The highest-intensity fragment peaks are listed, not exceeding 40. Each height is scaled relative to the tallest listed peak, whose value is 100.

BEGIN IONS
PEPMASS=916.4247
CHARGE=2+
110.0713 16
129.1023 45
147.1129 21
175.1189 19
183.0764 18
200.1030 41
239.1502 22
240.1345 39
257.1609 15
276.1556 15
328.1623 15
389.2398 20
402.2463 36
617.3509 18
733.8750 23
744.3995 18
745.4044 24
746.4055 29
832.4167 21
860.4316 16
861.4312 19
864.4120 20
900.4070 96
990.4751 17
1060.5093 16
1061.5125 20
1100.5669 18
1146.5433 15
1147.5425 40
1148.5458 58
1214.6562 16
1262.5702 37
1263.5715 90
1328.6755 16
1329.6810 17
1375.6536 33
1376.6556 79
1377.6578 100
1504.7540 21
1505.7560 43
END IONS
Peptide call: not identified
Observed mass: 1830.835 Da

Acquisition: Organism: Borreliella burgdorferi. Recorded for this sample: run type: fraction series; strain: B31-5A4; extract: total proteome, high pH reversed-phase fractionation; fraction: fraction 9.